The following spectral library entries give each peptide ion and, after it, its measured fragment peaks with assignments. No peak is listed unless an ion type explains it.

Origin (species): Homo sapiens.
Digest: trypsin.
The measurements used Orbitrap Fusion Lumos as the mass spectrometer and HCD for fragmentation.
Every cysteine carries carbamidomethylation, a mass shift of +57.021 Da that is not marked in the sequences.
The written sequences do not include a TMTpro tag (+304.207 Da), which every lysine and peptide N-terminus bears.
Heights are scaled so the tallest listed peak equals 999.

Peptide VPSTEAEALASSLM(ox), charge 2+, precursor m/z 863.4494
157.13	31 <internal AL-28>;
166.05	610 <y(1)>;
173.13	29 <internal SL-28>;
183.08	20 <internal EA-18>;
185.13	47 <internal AL>;
201.09	200 <internal EA>;
201.12	24 <internal SL>;
215.14	55 <y(2)-64>;
256.17	17 <internal ALA>;
272.12	67 <internal AEA>;
279.14	438 <y(2)>;
305.21	60 <cleaved tag>;
312.12	18 <internal EAE-18>;
330.13	25 <internal EAE>;
348.16	17 <y(3)-18>;
359.19	20 <internal LASS>;
366.17	97 <y(3)>;
376.29	114 <a(1)>;
401.17	16 <internal EAEA>;
404.28	999 <b(1)>;
415.18	53 <internal PSTE>;
431.18	19 <internal TEAE>;
435.19	29 <y(4)-18>;
453.20	90 <y(4)>;
486.22	49 <internal PSTEA>;
506.23	23 <y(5)-18>;
524.24	34 <y(5)>;
588.37	85 <b(3)>;
615.26	166 <internal PSTEAE>;
671.41	65 <b(4)-18>;
689.42	132 <b(4)>;
790.46	18 <a(5)>;
800.45	29 <b(5)-18>;
818.46	448 <b(5)>;
889.50	215 <b(6)>;
990.54	29 <a(7)>;
1018.54	336 <b(7)>;
1061.58	40 <a(8)>;
1071.56	32 <b(8)-18>;
1089.58	586 <b(8)>;
1174.66	33 <a(9)>;
1202.66	238 <b(9)>;
1273.70	160 <b(10)>;
1342.72	40 <b(11)-18>;
1360.73	29 <b(11)>;
1429.75	31 <b(12)-18>
ID confidence: almost certain, 99%

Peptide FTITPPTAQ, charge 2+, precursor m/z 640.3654
147.08	289 <y(1)>;
171.11	41 <internal TP-28>;
181.10	30 <internal TP-18>;
195.11	36 <internal PP>;
199.11	46 <internal TP>;
201.09	56 <y(2)-17>;
218.11	222 <y(2)>;
252.13	78 <internal PTA-18>;
270.14	33 <internal PTA>;
278.15	224 <internal TPP-18>;
296.16	173 <internal TPP>;
305.21	49 <cleaved tag>;
319.16	21 <y(3)>;
367.20	145 <internal PPTA>;
398.20	28 <y(4)-18>;
416.21	186 <y(4)>;
424.29	54 <a(1)>;
452.28	233 <b(1)>;
495.26	96 <y(5)-18>;
496.24	36 <y(5)-17>;
513.27	826 <y(5)>;
525.34	25 <a(2)>;
535.32	58 <b(2)-18>;
553.33	472 <b(2)>;
638.42	122 <a(3)>;
648.40	112 <b(3)-18>;
666.42	533 <b(3)>;
739.47	96 <a(4)>;
749.45	309 <b(4)-18>;
767.46	999 <b(4)>;
1062.62	23 <b(7)>
ID confidence: almost certain, 99%

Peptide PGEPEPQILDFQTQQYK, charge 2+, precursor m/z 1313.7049
226.12	137 <internal PQ>;
284.12	48 <internal GEP>;
305.21	208 <cleaved tag>;
339.20	95 <internal PQI>;
451.32	379 <y(1)>;
459.29	187 <b(2)>;
504.25	43 <internal LDFQ>;
560.34	275 <a(3)>;
565.30	48 <internal PEPQI>;
567.31	46 <internal PQILD>;
588.33	999 <b(3)>;
614.38	330 <y(2)>;
685.38	69 <b(4)>;
725.42	51 <y(3)-17>;
742.44	296 <y(3)>;
786.43	148 <a(5)>;
814.43	830 <b(5)>;
853.47	76 <y(4)-17>;
870.50	131 <y(4)>;
971.55	296 <y(5)>;
1039.54	176 <b(7)>;
1099.61	102 <y(6)>;
1124.62	52 <a(8)>;
1152.62	160 <b(8)>;
1229.64	56 <y(7)-17>;
1246.68	334 <y(7)>;
1265.71	135 <b(9)>;
1304.70	63 <parent-18^2>;
1305.20	135 <parent-17^2>;
1344.68	86 <y(8)-17>;
1361.70	202 <y(8)>;
1380.73	175 <b(10)>;
1474.79	224 <y(9)>;
1527.81	72 <b(11)>;
1587.88	51 <y(10)>;
1655.85	131 <b(12)>;
1756.90	56 <b(13)>;
1812.98	265 <y(12)>
ID confidence: almost certain, 99%

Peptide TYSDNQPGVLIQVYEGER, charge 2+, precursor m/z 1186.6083
175.12	202 <y(1)>;
305.21	121 <cleaved tag>;
361.18	297 <y(3)>;
378.27	80 <a(1)>;
406.26	347 <b(1)>;
490.23	81 <y(4)>;
569.33	114 <b(2)>;
653.29	145 <y(5)>;
656.35	66 <b(3)>;
752.36	142 <y(6)>;
771.38	420 <b(4)>;
880.41	159 <y(7)>;
885.43	201 <b(5)>;
902.45	209 <y(16)^2>;
985.49	121 <a(6)>;
993.50	126 <y(8)>;
1013.49	561 <b(6)>;
1106.58	197 <y(9)>;
1167.56	82 <b(8)>;
1178.10	147 <parent-17^2>;
1238.63	62 <a(9)>;
1262.67	59 <y(11)>;
1263.67	71 <y(11) 13C>;
1266.62	139 <b(9)>;
1359.72	636 <y(12)>;
1360.73	999 <y(12) 13C>;
1379.71	115 <b(10)>;
1470.76	79 <y(13)-17>;
1487.78	79 <y(13)>;
1488.79	128 <y(13) 13C>;
1601.83	282 <y(14)>;
1602.83	614 <b(12)-18>;
1966.95	57 <y(17)>
ID confidence: almost certain, 99%